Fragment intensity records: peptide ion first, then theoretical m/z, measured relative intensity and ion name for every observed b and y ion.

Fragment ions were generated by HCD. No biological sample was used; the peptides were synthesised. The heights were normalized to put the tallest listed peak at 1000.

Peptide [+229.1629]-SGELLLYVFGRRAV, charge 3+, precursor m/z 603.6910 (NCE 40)
317.202: 50 [b1] / 345.224: 70 [y3] / 353.211: 60 [y6^2] / 374.224: 60 [b2] / 402.746: 30 [y7^2] / 503.266: 630 [b3] / 540.819: 20 [y9^2] / 558.347: 40 [y5] /
616.350: 1000 [b4] / 653.903: 60 [y11^2] / 705.415: 100 [y6] / 729.434: 820 [b5] / 732.924: 30 [b11^2] / 746.935: 30 [y13^2] / 804.484: 60 [y7] / 842.518: 430 [b6] /
967.547: 60 [y8] / 1005.582: 70 [b7] / 1080.631: 30 [y9] / 1104.650: 20 [b8] / 1193.715: 40 [y10]

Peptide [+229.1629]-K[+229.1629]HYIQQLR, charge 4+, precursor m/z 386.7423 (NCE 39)
175.119: 340 [y1] / 242.167: 30 [b2^3] / 288.203: 70 [y2] / 294.218: 220 [b1^2] / 362.747: 1000 [b2^2] / 416.262: 120 [y3] / 444.279: 320 [b3^2] / 500.821: 40 [b4^2] /
544.320: 210 [y4] / 587.428: 60 [b1] / 657.404: 40 [y5] / 724.487: 10 [b2]

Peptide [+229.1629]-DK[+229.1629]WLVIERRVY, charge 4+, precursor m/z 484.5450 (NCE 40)
182.081: 60 [y1] / 297.180: 260 [y4^2] / 345.197: 190 [b1] / 351.731: 420 [b2^2] / 437.251: 80 [y3] / 444.771: 940 [b3^2] / 467.777: 40 [y7^2] / 500.310: 70 [b8^3] /
501.313: 1000 [b4^2] / 524.319: 80 [y8^2] / 530.994: 120 [y10^3] / 550.847: 410 [b5^2] / 593.352: 460 [y4] / 607.389: 90 [b6^2] / 617.359: 70 [y9^2] / 671.910: 90 [b7^2]

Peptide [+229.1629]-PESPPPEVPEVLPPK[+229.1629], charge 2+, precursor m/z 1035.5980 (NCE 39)
376.276: 790 [y1] / 456.266: 480 [b2] / 473.328: 430 [y2] / 543.298: 550 [b3] / 570.381: 1000 [y3] / 640.350: 80 [b4] / 683.465: 110 [y4] / 715.926: 20 [y11^2] /
737.403: 30 [b5] / 764.453: 10 [y12^2] / 963.498: 330 [b7] / 1008.629: 70 [y7] / 1062.567: 290 [b8] / 1288.662: 80 [b10] / 1387.731: 50 [b11] / 1430.846: 20 [y11] /
1500.815: 30 [b12] / 1527.898: 20 [y12]

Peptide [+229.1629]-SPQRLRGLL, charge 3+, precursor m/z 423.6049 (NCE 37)
132.102: 463 [y1] / 245.186: 56 [y2] / 317.202: 1000 [b1] / 349.711: 296 [b4^2] / 364.250: 37 [y6^2] / 406.253: 93 [b5^2] / 414.255: 37 [b2] / 428.280: 19 [y7^2] /
458.309: 241 [y4] / 476.806: 296 [y8^2] / 484.304: 37 [b6^2] / 512.814: 37 [b7^2] / 542.314: 130 [b3] / 571.393: 259 [y5]